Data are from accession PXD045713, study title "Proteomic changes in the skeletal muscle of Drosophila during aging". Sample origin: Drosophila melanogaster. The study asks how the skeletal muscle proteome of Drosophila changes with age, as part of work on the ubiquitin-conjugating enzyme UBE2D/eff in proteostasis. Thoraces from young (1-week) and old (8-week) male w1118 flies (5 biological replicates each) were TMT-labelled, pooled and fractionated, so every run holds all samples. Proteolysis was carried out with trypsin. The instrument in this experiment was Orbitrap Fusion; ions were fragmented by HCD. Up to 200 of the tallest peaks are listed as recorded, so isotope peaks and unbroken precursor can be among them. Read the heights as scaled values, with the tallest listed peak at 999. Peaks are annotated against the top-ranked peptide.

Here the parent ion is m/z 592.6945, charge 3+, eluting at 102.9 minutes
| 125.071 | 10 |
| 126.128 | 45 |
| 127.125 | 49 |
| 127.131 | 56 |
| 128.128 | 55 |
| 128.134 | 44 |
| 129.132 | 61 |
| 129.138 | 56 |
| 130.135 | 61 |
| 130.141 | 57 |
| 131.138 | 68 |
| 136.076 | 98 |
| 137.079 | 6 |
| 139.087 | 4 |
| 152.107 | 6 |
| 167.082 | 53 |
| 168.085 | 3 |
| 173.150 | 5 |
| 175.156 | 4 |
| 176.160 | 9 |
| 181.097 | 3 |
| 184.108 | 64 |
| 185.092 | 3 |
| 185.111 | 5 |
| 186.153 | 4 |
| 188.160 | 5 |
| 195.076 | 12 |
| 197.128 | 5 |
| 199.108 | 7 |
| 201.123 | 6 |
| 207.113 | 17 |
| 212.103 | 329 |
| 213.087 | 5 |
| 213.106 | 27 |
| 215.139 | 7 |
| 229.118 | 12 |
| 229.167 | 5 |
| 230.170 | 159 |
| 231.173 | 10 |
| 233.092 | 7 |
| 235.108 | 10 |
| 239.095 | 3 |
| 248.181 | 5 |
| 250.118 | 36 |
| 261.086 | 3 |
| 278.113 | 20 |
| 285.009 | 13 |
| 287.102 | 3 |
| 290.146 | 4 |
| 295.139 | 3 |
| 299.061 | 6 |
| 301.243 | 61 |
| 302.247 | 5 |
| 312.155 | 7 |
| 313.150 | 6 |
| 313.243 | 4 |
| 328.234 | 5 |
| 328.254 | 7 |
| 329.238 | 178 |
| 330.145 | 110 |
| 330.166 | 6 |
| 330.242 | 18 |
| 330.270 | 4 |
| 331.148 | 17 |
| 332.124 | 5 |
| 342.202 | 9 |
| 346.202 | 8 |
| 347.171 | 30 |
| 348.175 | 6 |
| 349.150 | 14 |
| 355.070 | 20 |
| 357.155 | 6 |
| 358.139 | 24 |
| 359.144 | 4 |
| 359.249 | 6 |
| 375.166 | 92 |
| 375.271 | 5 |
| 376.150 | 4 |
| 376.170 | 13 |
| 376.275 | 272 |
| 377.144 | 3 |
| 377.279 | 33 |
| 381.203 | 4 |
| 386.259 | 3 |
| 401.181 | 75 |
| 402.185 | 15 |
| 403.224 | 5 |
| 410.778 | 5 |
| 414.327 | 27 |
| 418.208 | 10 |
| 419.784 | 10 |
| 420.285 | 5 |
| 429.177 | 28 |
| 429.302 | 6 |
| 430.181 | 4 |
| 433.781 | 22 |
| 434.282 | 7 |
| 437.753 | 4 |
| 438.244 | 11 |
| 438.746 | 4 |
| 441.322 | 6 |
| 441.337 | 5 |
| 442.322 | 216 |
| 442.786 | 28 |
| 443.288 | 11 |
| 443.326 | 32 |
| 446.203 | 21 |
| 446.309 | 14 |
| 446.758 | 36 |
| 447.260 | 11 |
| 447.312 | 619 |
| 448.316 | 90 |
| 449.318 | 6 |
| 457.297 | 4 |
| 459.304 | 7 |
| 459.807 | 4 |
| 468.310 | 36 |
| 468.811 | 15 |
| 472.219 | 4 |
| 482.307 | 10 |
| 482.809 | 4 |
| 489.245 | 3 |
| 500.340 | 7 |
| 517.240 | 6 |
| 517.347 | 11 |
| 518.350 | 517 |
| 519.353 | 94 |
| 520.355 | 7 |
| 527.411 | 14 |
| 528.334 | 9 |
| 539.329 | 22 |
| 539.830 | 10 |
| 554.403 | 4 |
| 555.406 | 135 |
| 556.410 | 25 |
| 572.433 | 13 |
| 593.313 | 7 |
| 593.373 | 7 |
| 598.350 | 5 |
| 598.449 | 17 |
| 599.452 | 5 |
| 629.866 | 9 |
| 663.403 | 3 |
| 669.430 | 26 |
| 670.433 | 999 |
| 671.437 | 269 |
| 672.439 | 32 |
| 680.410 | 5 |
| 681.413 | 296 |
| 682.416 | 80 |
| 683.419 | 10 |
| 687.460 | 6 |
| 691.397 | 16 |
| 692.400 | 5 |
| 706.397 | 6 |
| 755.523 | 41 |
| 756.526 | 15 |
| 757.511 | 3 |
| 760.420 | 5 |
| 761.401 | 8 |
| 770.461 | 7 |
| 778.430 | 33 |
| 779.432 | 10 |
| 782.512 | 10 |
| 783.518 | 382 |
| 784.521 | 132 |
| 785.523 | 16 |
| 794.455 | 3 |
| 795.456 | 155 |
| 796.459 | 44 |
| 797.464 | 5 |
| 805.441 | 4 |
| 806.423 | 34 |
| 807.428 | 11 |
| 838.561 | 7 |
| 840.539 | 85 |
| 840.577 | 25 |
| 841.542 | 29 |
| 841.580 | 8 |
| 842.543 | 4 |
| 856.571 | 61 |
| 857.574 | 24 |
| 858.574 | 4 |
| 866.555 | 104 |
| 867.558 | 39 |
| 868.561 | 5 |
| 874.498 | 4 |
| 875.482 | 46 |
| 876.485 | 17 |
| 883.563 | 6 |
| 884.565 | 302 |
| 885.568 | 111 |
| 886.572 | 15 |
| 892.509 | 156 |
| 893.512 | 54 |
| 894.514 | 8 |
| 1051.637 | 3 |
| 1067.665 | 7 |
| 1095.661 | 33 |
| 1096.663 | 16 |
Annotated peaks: {"376.275": "y1", "447.312": "y2", "518.350": "y3", "681.413": "y4", "795.456": "y5", "892.509": "y6", "446.758": "y6^2+", "329.238": "b1", "442.322": "b2", "555.406": "b3", "670.433": "b4", "783.518": "b5", "884.565": "b6", "1095.661": "b8", "359.249": "y1-NH3", "429.302": "y2-H2O", "500.340": "y3-H2O", "663.403": "y4-H2O", "778.430": "y5-NH3", "875.482": "y6-NH3", "438.244": "y6-NH3^2+", "866.555": "b6-H2O", "301.243": "a1", "414.327": "a2", "527.411": "a3", "755.523": "a5", "856.571": "a6", "1067.665": "a8", "181.097": "internal-TP-H2O", "184.108": "internal-PN-CO", "197.128": "internal-LT-H2O", "199.108": "internal-TP", "201.123": "internal-LD-CO", "207.113": "internal-YA-CO", "212.103": "internal-PN", "215.139": "internal-LT", "229.118": "internal-LD", "235.108": "internal-YA", "250.118": "internal-NY-CO", "278.113": "internal-NY", "295.139": "internal-TPN-H2O", "312.155": "internal-DLT-H2O", "313.150": "internal-TPN", "330.166": "internal-DLT", "342.202": "internal-ILD", "349.150": "internal-NYA", "375.166": "internal-PNY", "446.203": "internal-PNYA", "517.240": "internal-PNYAA", "136.076": "imm Y", "230.170": "cleaved tag", "126.128": "reporter ion", "127.125": "reporter ion", "127.131": "reporter ion", "128.128": "reporter ion", "128.134": "reporter ion", "129.132": "reporter ion", "129.138": "reporter ion", "130.135": "reporter ion", "130.141": "reporter ion", "131.138": "reporter ion", "137.079": "imm Y 13C", "185.111": "internal-PN-CO 13C", "213.106": "internal-PN 13C", "231.173": "cleaved tag 13C", "302.247": "a1 13C", "330.242": "b1 13C", "376.170": "internal-PNY 13C", "377.279": "y1 13C", "438.746": "y6-NH3^2+ 13C", "443.326": "b2 13C", "447.260": "y6^2+ 13C", "448.316": "y2 13C", "449.318": "y2 13C2", "519.353": "y3 13C", "520.355": "y3 13C2", "556.410": "b3 13C", "671.437": "b4 13C", "672.439": "b4 13C2", "682.416": "y4 13C", "683.419": "y4 13C2", "756.526": "a5 13C", "779.432": "y5-NH3 13C", "784.521": "b5 13C", "785.523": "b5 13C2", "796.459": "y5 13C", "797.464": "y5 13C2", "857.574": "a6 13C", "858.574": "a6 13C2", "867.558": "b6-H2O 13C", "868.561": "b6-H2O 13C2", "876.485": "y6-NH3 13C", "885.568": "b6 13C", "886.572": "b6 13C2", "893.512": "y6 13C", "894.514": "y6 13C2", "1096.663": "b8 13C"}
Peptide call: [TMT6plex]-VILDLTPNYAAK[TMT6plex]
Estimated confidence: 0.99
Close rivals: none
PTMs: a TMT 6/10/11-plex tag on the N-terminus and a TMT 6/10/11-plex tag on K12 | Error: +1.0 ppm | Explained intensity: 86% | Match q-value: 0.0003 | Taxon: Drosophila melanogaster | Precursor neutral mass: 1775.062 Da